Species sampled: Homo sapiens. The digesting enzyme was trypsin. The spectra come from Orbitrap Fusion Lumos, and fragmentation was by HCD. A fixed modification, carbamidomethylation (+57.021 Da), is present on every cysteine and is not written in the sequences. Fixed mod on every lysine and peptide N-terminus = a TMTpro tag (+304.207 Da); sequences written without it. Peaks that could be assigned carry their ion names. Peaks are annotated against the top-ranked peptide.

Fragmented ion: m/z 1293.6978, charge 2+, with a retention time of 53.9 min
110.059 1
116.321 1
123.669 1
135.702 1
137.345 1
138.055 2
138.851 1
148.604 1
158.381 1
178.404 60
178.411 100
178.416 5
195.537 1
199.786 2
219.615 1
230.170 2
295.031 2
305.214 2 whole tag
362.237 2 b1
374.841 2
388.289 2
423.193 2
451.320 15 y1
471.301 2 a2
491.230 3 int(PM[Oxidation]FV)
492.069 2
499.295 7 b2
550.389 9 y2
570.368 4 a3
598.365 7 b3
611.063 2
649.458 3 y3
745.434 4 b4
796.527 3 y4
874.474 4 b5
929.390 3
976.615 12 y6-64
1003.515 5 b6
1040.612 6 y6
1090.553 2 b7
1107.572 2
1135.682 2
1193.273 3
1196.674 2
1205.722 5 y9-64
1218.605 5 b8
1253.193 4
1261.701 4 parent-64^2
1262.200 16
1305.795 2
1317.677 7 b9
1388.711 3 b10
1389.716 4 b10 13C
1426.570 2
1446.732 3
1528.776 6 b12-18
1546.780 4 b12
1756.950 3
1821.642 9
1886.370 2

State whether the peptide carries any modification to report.
Yep: oxidation on M14.

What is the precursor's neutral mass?
Result 2585.381 Da; calc: (m/z − 1.00728) × 2.

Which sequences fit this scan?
{"GHVFEESQVAGTPM[Oxidation]FVVK": "99%"}

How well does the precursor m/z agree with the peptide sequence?
With a calculated m/z of 1293.6977, the error comes to +0.1 ppm.

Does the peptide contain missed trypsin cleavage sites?
No site was missed.